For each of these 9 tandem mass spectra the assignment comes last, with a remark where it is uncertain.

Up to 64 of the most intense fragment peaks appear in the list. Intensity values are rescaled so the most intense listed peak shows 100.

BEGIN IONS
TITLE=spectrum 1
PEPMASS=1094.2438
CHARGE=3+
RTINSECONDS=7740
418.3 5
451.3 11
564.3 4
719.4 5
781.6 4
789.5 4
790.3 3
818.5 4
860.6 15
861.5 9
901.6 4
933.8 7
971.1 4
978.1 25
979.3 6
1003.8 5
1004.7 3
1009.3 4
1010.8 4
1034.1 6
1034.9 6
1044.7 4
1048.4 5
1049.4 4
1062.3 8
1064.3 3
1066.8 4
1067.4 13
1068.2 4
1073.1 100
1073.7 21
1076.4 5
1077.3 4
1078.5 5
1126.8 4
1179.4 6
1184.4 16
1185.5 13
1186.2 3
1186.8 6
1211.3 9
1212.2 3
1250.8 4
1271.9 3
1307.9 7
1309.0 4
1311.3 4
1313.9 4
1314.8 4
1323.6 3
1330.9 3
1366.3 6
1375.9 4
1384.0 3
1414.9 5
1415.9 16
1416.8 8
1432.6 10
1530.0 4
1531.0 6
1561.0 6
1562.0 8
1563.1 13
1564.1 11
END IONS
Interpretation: [TMTpro]-IIEEAPATIATPAVFEHM[Oxidation]EQ[Deamidated]C[Carbamidomethyl]AVK[TMTpro]
Reliability: 95%
Protein: Acetyl-CoA carboxylase 1 (ACACA, Q13085); Protein's organism: Homo sapiens; Precursor neutral mass: 3279.710 Da
Identified fragments: 1415.9 b23^2; 860.6 b5; 451.3 y1; 1432.6 y23^2; 1211.3 y19^2; 861.5 b5 isotope; 1366.3 b22^2; 1414.9 b11; 418.3 b1; 1048.4 b17^2; 781.6 y4; 789.5 b4; 1375.9 y22^2; 1311.3 y21^2; 1314.8 b10 isotope; 1313.9 b10; 1250.8 b20^2; 1323.6 y8; 1330.9 b21^2; 1186.2 b19^2

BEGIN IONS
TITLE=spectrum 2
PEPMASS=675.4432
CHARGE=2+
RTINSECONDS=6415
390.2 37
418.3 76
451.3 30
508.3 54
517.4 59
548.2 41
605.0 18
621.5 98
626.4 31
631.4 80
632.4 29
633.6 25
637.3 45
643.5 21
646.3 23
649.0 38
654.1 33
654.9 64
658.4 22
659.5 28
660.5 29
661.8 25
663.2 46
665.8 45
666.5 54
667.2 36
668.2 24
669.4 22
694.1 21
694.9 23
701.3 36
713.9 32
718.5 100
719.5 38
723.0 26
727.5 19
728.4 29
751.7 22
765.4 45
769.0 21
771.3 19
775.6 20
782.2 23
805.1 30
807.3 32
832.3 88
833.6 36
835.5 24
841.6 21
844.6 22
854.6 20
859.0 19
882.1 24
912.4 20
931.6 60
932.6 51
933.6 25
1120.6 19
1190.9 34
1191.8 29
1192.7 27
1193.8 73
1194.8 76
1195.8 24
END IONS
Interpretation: [TMTpro]-IVNPIGK[TMTpro] picked at isotope +1
Reliability: 99%
Protein: Serpin A12 (SERPINA12, Q8IW75); Protein's organism: Homo sapiens; Precursor neutral mass: 1348.872 Da (M+1 peak)
Identified fragments: 718.5 y4; 621.5 y3; 832.3 y5; 631.4 b3; 418.3 b1; 931.6 y6; 517.4 b2; 508.3 y2; 665.8 precursor-H2O^2; 719.5 y4 isotope; 390.2 a1; 451.3 y1; 632.4 b3 isotope; 728.4 b4; 841.6 b5

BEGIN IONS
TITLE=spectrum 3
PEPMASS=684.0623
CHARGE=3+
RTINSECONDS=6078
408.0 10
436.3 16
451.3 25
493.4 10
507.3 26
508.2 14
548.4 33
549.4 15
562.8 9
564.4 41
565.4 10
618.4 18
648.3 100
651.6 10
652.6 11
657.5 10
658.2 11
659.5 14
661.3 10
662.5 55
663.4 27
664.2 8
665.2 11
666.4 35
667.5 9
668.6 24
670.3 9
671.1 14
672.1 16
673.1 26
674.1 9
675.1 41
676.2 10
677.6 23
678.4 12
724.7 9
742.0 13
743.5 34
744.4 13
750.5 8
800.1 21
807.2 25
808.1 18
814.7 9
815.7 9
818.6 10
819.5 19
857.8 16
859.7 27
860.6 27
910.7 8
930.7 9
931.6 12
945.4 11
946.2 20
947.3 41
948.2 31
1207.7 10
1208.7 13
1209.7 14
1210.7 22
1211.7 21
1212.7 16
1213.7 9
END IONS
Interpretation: [TMTpro]-NSSMALQQAHLLK[TMTpro] picked at isotope +1
Reliability: 80%
Precursor neutral mass: 2049.165 Da (M+1 peak)
Identified fragments: 564.4 y2; 743.5 b11^2; 507.3 y6^2; 451.3 y1; 677.6 y3; 800.1 b12^2; 618.4 b9^2; 659.5 y3-H2O; 678.4 y3 isotope; 408.0 y4^2; 814.7 y4

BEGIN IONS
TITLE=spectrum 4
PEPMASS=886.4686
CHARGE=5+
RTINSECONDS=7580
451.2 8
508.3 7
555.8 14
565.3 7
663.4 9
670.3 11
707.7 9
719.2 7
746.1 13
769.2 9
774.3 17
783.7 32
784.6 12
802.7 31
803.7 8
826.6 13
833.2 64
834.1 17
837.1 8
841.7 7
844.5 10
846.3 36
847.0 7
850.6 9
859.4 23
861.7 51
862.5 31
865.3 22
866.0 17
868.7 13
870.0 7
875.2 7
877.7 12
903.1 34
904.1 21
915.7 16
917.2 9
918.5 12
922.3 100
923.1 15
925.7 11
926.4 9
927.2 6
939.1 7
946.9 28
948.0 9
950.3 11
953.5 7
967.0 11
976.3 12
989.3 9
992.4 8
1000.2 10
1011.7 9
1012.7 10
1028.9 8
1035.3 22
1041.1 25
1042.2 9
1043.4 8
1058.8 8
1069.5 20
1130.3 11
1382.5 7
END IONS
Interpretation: [TMTpro]-GDFFPPERPQQLPHGLGGIGMGLGPGGQ[Deamidated]PIDANHLNK[TMTpro]
Reliability: 30%
Next best: [TMTpro]-GDFFPPERPQQLPHGLGGIGMGLGPGGQPIDANHLNK[TMTpro] picked at isotope +1 (prob. 20%); [TMTpro]-GDFFPPERPQQ[Deamidated]LPHGLGGIGMGLGPGGQPIDANHLNK[TMTpro] (prob. 15%); [TMTpro]-GDFFPPERPQ[Deamidated]QLPHGLGGIGMGLGPGGQPIDANHLNK[TMTpro] (prob. 10%)
Precursor neutral mass: 4427.307 Da
Identified fragments under the best match: 922.3 b24^3; 846.3 b21^3; 903.1 b23^3; 783.7 b19^3; 802.7 b11^2 or b20^3; 1041.1 y18^2; 865.3 b22^3; 918.5 y15^2; 976.3 b14^2; 1012.7 y17^2; 663.4 y9^2; 451.2 y1; 992.4 b27^3; 565.3 y2; 1382.5 b24^2

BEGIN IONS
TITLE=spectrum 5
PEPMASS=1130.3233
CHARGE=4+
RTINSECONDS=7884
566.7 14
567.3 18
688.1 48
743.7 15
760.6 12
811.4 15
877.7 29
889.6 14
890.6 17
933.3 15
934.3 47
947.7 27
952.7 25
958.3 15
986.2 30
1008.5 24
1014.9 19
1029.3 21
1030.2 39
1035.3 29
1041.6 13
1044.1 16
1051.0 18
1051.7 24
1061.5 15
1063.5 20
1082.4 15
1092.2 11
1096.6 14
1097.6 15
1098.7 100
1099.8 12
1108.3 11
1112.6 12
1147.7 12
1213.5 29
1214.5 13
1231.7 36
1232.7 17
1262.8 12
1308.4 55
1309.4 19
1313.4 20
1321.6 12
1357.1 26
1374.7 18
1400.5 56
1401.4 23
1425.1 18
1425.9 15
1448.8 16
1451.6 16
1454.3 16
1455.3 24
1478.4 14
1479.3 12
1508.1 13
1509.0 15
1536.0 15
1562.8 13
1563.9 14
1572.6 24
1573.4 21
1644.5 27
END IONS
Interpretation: [TMTpro]-ITIQENEVSEDGVSSTVDQLSDIHIEPGTNDSQHSK[TMTpro] picked at isotope +1
Reliability: 25%
Next best: [TMTpro]-ITIQENEVSEDGVSSTVDQ[Deamidated]LSDIHIEPGTNDSQHSK[TMTpro] (prob. 15%); [TMTpro]-ITIQEN[Deamidated]EVSEDGVSSTVDQLSDIHIEPGTNDSQHSK[TMTpro] (prob. 15%)
Precursor neutral mass: 4517.264 Da (M+1 peak)
Identified fragments under the best match: 1400.5 y23^2; 688.1 y10^2; 1231.7 b8; 986.2 y25^3; 1035.3 y16^2; 877.7 y13^2; 1357.1 y22^2; 1572.6 b26^2; 1313.4 y21^2; 1374.7 y10; 890.6 y5; 1232.7 b8 isotope; 1451.6 b24^2; 1536.0 y26^2; 1478.4 y25^2; 889.6 b5; 1562.8 b11; 1508.1 b25^2; 760.6 b4; 1262.8 y20^2

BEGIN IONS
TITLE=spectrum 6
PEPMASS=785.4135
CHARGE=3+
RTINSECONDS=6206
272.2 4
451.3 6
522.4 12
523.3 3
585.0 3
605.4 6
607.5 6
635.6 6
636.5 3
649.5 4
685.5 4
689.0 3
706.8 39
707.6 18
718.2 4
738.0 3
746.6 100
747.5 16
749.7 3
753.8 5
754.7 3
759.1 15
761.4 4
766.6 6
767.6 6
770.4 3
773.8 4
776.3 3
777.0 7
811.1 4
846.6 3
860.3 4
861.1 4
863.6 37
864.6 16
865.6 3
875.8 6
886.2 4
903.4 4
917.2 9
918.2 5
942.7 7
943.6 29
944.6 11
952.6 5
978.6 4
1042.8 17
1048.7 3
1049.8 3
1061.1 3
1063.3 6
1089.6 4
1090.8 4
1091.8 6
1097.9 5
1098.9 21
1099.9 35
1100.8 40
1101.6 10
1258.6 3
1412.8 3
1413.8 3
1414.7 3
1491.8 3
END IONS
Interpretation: [TMTpro]-QGDEVSVH[Carbamidomethyl]YDPMIAK[TMTpro]
Reliability: 70%
Precursor neutral mass: 2353.219 Da
Identified fragments: 746.6 b10^2; 863.6 y5; 943.6 b14-H2O^2; 864.6 y5 isotope; 522.4 y2; 917.2 b13^2; 605.4 b3; 451.3 y1; 766.6 y4; 607.5 b8^2; 635.6 y3; 761.4 y10^2; 860.3 b12^2; 811.1 y11^2; 978.6 y6; 718.2 y9^2; 903.4 b6-NH3; 1491.8 b10; 689.0 b9^2; 523.3 y2 isotope; 846.6 y5-NH3

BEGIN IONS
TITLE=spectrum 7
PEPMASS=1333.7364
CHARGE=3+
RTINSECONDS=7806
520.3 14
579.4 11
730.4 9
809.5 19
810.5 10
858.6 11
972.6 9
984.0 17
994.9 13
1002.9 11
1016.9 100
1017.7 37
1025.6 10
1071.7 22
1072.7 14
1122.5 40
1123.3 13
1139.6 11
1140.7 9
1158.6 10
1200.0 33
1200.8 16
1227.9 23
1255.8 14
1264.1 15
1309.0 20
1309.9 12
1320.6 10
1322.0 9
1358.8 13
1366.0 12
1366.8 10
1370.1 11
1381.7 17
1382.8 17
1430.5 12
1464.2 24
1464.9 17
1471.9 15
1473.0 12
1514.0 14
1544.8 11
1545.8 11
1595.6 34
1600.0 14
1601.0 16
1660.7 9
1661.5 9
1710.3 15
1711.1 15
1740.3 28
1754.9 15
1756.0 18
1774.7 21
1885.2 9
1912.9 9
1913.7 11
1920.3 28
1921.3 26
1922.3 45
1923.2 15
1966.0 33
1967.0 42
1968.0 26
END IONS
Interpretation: [TMTpro]-SQPLQNVSTVLQK[TMTpro]PN[Deamidated]PLYNQNTDMVQK[TMTpro] picked at isotope +1
Reliability: 75%
Next best: [TMTpro]-SQPLQNVSTVLQK[TMTpro]PNPLYN[Deamidated]QNTDMVQK[TMTpro] picked at isotope +1 (prob. 10%)
Protein: Isoform 2 of Clathrin interactor 1 (CLINT1, Q14677-2); Protein's organism: Homo sapiens; Precursor neutral mass: 3998.187 Da (M+1 peak)
Identified fragments under the best match: 1016.9 b13^2; 1595.6 b23^2; 1200.0 y15^2; 1740.3 y25^2; 1464.2 y20^2; 1227.9 b17^2; 1071.7 b7; 1774.7 b26^2; 809.5 y4; 1756.0 y12 isotope; 1381.7 y9; 1382.8 y9 isotope; 984.0 y14^2; 1601.0 b12 isotope; 1264.1 y16^2; 1754.9 y12; 1471.9 b11; 1710.3 b25^2; 1514.0 y21^2; 1600.0 b12; 1072.7 b7 isotope; 520.3 b2; 1358.8 b10; 1473.0 b11 isotope; 1430.5 b20^2; 1370.1 y18^2; 579.4 y2; 1139.6 y7; 1544.8 y10; 858.6 b5; 1545.8 y10 isotope; 810.5 y4 isotope; 1025.6 y6; 1158.6 b8; 1320.6 y17^2; 1660.7 b24^2; 730.4 b4; 972.6 b6

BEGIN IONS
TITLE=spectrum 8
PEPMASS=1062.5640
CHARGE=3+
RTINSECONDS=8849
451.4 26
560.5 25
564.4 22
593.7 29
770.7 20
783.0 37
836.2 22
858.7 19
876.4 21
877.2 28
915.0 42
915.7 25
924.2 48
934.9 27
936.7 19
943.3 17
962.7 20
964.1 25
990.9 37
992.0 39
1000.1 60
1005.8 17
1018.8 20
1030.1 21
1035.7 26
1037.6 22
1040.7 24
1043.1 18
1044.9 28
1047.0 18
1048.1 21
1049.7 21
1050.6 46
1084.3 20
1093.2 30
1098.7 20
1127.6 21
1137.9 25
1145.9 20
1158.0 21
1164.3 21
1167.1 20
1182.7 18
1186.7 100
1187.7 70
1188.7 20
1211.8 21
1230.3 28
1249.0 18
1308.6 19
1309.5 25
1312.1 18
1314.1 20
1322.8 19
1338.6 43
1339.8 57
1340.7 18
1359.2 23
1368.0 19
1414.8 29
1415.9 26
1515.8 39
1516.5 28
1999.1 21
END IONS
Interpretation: [TMTpro]-WTPSFSSITSAN[Deamidated]SVDLPAC[Carbamidomethyl]FFLK[TMTpro] picked at isotope +1
Reliability: 85%
Protein: Mediator of RNA polymerase II transcription subunit 1 (MED1, Q15648); Protein's organism: Homo sapiens; Precursor neutral mass: 3184.670 Da (M+1 peak)
Identified fragments: 1186.7 y7; 1187.7 y7 isotope; 1000.1 b16^2; 990.9 b16-H2O^2; 1414.8 y9; 877.2 b14-H2O^2; 1044.9 y16^2; 1035.7 y16-H2O^2; 1415.9 y9 isotope; 451.4 y1; 564.4 y2 or a2; 1999.1 b16; 1164.3 b19^2; 1084.3 b18^2; 1018.8 y5; 1368.0 b22^2; 858.7 y4 or y12^2; 1249.0 y20^2; 1182.7 a8; 943.3 b15^2

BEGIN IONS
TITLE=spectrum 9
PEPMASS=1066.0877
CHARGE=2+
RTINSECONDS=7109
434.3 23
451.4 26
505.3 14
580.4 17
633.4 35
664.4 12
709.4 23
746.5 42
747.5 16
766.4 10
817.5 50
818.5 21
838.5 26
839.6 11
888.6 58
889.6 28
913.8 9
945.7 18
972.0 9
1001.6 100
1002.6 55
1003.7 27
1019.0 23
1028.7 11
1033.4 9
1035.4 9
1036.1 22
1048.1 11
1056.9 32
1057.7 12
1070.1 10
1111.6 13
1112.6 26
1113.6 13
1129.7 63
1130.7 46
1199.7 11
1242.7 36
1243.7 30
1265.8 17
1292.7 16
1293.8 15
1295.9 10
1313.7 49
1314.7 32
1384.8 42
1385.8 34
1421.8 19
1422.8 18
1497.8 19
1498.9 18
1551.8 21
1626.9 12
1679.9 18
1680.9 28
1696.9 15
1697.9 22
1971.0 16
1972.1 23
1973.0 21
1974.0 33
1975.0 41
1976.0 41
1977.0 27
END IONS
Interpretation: [TMTpro]-EAQ[Deamidated]LAALQYEEEK[TMTpro]
Reliability: 65%
Next best: [TMTpro]-EAQLAALQYEEEK[TMTpro] picked at isotope +1 (prob. 20%)
Protein: DISP complex protein LRCH3 (LRCH3, Q96II8); Protein's organism: Homo sapiens; Precursor neutral mass: 2130.161 Da
Identified fragments under the best match: 1001.6 y5; 1129.7 y6; 1313.7 y8; 1384.8 y9; 1242.7 y7; 1385.8 y9 isotope; 1314.7 y8 isotope; 1056.9 precursor-H2O^2; 1243.7 y7 isotope; 1680.9 b12; 889.6 b6; 451.4 y1; 1112.6 y6-NH3 or b8-H2O; 838.5 y4; 434.3 b1; 709.4 y3; 1697.9 y12; 1551.8 b11; 818.5 b5; 1497.8 y10; 1422.8 b10; 1679.9 y12-H2O; 1498.9 y10 isotope; 1265.8 a9; 580.4 y2; 747.5 b4; 505.3 b2; 1111.6 y6-H2O; 1626.9 y11; 839.6 y4 isotope

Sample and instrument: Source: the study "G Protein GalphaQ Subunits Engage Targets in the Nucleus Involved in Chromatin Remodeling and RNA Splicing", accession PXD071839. The sample under study is from Homo sapiens. Proximity labeling screen to identify signaling partners of the G protein alpha subunit Galphaq in HEK293A cells using TurboID fused to wild-type or constitutively active (Q209L) Galphaq, with a plasma membrane-targeted TurboID-CaaX as a non-specific control, each in triplicate. Biotinylated proteins were captured by streptavidin and quantified by TMT10plex multiplexed LC-MS/MS. Sample details: strain: HEK293A; material: cells; extract: streptavidin pulldown of biotinylated proteins; multiplexed conditions: Galphaq(Q209L)-TurboID, Galphaq(wild type)-TurboID, TurboID-CaaX control. enzyme=trypsin. Data were collected with CID fragmentation on Orbitrap Fusion. Fragment m/z values are accurate only to about 0.5.